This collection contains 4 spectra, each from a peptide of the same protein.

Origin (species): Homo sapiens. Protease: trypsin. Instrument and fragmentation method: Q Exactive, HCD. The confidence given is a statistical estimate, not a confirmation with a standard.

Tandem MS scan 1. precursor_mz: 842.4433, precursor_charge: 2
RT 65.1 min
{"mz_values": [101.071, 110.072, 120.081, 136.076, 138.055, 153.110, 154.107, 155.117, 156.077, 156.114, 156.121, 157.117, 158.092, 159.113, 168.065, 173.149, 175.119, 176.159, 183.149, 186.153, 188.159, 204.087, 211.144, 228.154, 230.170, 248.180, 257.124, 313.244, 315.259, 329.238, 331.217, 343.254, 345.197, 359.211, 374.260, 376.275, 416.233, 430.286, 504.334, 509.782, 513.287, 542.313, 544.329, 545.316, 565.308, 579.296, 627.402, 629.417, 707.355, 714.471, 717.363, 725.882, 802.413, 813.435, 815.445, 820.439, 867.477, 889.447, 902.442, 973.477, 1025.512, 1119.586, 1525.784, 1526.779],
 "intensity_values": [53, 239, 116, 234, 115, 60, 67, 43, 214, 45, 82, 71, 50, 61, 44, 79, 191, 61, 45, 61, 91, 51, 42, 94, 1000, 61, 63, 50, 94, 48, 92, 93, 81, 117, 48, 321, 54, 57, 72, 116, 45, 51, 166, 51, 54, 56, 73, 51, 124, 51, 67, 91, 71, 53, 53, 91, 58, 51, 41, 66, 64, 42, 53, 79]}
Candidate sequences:
* [TMT6plex]-EGYQLLGEINYR - very likely
Fragment annotation:
  101.071 immonium Q
  136.076 immonium Y
  158.092 y1-NH3
  175.119 y1
  230.170 whole tag
  331.217 a1
  359.211 b1
  416.233 b2
  565.308 y4
  579.296 b3
  707.355 b4
  820.439 b5
  1119.586 b8

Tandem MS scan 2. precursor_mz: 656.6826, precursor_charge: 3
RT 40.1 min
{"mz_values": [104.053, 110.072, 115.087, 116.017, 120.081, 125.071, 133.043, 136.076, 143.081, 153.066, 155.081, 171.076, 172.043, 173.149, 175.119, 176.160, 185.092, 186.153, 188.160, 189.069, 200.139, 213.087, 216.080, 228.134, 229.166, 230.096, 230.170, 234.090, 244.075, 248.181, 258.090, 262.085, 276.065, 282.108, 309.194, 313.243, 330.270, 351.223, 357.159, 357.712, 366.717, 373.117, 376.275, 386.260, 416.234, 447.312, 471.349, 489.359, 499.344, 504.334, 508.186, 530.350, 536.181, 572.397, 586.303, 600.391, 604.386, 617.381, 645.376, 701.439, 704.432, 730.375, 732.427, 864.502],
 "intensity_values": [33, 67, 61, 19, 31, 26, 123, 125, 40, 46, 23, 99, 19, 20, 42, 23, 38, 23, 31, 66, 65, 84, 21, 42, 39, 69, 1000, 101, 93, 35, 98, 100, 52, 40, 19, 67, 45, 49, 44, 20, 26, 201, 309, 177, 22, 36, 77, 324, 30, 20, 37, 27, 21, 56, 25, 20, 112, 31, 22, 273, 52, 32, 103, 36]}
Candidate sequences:
* C[Carbamidomethyl]TLK[TMT6plex]PC[Carbamidomethyl]DYPDIK[TMT6plex] - near certain
Fragment annotation:
  133.043 a1
  136.076 immonium Y
  230.170 whole tag
  234.090 a2
  244.075 b2-H2O
  262.085 b2
  351.223 y4^2
  357.159 b3-H2O
  357.712 b4-H2O^2
  366.717 b4^2
  373.117 int(PC[Carbamidomethyl]D)
  376.275 y1
  471.349 y2-H2O
  489.359 y2
  536.181 int(PC[Carbamidomethyl]DY)
  572.397 int(TLK[TMT6plex])
  604.386 y3
  701.439 y4
  704.432 a4
  730.375 int(K[TMT6plex]PC[Carbamidomethyl]D)
  732.427 b4
  864.502 y5

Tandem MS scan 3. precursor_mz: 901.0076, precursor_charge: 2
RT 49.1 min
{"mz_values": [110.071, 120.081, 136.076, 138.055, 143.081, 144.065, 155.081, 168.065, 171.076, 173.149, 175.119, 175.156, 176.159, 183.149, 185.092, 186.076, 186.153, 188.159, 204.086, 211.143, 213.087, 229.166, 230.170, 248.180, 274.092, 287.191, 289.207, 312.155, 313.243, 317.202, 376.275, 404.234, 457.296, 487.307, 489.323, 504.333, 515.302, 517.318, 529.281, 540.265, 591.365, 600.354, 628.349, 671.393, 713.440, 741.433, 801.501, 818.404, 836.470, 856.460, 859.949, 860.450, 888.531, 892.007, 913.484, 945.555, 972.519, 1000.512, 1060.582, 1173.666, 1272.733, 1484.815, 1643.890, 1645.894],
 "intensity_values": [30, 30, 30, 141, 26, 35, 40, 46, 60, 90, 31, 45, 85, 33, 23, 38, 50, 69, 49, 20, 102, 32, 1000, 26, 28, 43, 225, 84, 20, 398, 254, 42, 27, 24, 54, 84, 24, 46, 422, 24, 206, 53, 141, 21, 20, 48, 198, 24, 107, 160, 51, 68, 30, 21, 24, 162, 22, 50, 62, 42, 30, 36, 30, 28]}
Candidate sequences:
* [TMT6plex]-SPDVIN[Deamidated]GSPISQK[TMT6plex] - near certain
Fragment annotation:
  183.149 int(PI-CO)
  185.092 int(SP)
  211.143 int(PI)
  213.087 int(PD)
  230.170 whole tag
  289.207 a1
  312.155 int(PDV)
  317.202 b1
  376.275 y1
  487.307 y2-NH3
  504.333 y2
  529.281 b3
  540.265 int(PDVIN[Deamidated])
  591.365 y3
  600.354 a4
  628.349 b4
  713.440 a5
  741.433 b5
  801.501 y5
  856.460 b6
  888.531 y6
  892.007 precursor-H2O^2
  913.484 b7
  945.555 y7
  972.519 a8
  1000.512 b8
  1060.582 y8
  1173.666 y9
  1272.733 y10
  1484.815 y12

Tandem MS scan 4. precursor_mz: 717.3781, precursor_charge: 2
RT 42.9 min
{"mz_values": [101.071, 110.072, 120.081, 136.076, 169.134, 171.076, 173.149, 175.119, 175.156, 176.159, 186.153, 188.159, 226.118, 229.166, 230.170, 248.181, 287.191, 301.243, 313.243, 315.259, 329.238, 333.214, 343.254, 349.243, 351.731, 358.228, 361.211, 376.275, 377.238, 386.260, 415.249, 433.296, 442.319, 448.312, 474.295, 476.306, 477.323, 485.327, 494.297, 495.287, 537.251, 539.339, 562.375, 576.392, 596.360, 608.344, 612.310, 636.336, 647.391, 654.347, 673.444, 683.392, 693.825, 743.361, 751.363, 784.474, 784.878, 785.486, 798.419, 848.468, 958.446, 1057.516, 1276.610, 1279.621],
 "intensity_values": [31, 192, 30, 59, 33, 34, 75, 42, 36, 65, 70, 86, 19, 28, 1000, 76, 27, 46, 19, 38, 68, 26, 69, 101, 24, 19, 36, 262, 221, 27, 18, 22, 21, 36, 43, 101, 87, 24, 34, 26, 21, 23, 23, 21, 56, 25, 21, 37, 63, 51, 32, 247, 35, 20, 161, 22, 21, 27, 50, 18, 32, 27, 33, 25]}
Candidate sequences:
* [TMT6plex]-FVC[Carbamidomethyl]N[Deamidated]SGYK[TMT6plex] - near certain
Fragment annotation:
  120.081 immonium F
  136.076 immonium Y
  230.170 whole tag
  349.243 a1
  376.275 y1
  377.238 b1
  448.312 a2
  476.306 b2
  539.339 y2
  596.360 y3
  608.344 a3
  636.336 b3
  683.392 y4
  751.363 b4
  798.419 y5
  958.446 y6
  1057.516 y7

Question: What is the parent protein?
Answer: Complement factor H (CFH, P08603).

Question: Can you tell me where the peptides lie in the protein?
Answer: EGYQLLGEINYR (116-127), FVCNSGYK (176-183), SPDVINGSPISQK (212-224), CTLKPCDYPDIK (320-331).

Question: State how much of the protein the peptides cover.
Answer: The protein has 1231 residues and they cover 45 of them (4%).